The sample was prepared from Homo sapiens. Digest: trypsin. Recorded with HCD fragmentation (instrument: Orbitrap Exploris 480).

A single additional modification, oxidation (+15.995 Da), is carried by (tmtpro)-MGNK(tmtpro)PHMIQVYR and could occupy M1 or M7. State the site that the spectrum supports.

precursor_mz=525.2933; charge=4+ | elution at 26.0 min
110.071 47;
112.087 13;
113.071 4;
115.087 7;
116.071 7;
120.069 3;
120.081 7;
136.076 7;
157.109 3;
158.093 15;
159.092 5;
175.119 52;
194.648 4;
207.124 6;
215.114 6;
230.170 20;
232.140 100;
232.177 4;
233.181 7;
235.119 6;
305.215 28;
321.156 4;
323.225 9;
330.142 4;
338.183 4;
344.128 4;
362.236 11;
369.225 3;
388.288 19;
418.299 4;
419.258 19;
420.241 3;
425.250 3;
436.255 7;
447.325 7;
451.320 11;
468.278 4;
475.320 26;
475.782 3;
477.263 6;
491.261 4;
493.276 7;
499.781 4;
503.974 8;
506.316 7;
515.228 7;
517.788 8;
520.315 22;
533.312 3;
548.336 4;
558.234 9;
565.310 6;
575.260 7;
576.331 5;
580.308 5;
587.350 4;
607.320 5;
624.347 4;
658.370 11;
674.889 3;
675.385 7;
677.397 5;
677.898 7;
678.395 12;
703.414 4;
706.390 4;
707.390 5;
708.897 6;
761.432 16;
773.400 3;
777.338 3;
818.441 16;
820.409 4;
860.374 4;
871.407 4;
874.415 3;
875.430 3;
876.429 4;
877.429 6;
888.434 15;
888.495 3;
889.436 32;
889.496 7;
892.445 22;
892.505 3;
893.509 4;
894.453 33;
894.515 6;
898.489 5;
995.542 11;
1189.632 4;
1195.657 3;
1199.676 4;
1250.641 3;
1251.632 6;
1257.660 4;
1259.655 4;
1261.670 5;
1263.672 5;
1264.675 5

The modification sits at M7, so the peptide is (tmtpro)-MGNK(tmtpro)PHM(ox)IQVYR. A fit to b1 at 436.255, b2 at 493.276 and b4++ at 520.315 is obtained with M7 and not with M1.

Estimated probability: 0.99
Fragment assignments:
ion	m/z
H immonium	110.071
R-NH3 immonium	112.087
Y immonium	136.076
y1-H2O	157.109
y1-NH3	158.093
y1	175.119
cleaved tag	305.215
y2-NH3	321.156
y2	338.183
b6+++	425.250
b1	436.255
b2	493.276
b4++	520.315
y4	565.310
b3	607.320
y5	678.395
y6-CH4SO	761.432
y7-CH4SO	898.489
y8-CH4SO	995.542